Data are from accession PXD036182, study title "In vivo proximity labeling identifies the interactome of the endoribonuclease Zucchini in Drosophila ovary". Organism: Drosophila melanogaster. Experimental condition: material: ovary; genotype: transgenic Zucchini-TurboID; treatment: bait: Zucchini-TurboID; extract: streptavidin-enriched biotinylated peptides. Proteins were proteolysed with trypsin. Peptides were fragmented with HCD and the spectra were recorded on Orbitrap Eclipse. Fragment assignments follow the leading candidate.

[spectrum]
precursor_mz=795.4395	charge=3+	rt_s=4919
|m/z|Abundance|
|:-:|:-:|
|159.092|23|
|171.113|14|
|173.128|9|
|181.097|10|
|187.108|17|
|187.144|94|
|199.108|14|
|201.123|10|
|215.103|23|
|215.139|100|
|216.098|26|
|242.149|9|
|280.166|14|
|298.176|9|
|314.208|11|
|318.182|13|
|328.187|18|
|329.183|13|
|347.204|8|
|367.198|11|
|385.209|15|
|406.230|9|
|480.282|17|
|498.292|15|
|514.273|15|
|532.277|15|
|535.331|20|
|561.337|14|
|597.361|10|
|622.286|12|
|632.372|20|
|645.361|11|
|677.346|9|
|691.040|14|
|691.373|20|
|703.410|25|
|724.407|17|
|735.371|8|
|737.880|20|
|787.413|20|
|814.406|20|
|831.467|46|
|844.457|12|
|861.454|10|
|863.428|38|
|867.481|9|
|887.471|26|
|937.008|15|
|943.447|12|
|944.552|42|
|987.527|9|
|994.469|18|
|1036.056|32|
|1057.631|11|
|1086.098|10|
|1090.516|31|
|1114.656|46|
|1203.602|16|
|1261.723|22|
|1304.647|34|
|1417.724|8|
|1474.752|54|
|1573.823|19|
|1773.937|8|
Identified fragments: {"y4": 406.230, "y7": 677.346, "y8": 814.406, "y9": 943.447, "y10": 1090.516, "y11": 1203.602, "y12": 1304.647, "y13": 1417.724, "y14": 1474.752, "y14++": 737.880, "y15": 1573.823, "y15++": 787.413, "y17": 1773.937, "y17++": 887.471, "y18++": 937.008, "y19++": 987.527, "y20++": 1036.056, "y20+++": 691.040, "b2": 215.139, "b3": 314.208, "a2": 187.144, "int. GL": 171.113, "int. TV-CO": 173.128, "int. PT-H2O": 181.097, "int. VS": 187.108, "int. PT": 199.108, "int. TV": 201.123, "int. VPT-H2O": 280.166, "int. VPT": 298.176, "int. PTVS": 385.209, "int. PTVSL": 498.292, "int. PTVSLV": 597.361, "y20+++ 13C": 691.373}
Plausible peptides:
1. TIVPTVSLVGLTLFEHAAETASK (confidence 99%)
Theoretical neutral mass: 2383.2999 Da
Matched intensity: 55%
Bond coverage: 15 of 22
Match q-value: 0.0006
Source protein: LD30822p (Dmel\CG6293, Q9VH02)
Position in protein: 189-211
Precursor neutral mass: 2383.297 Da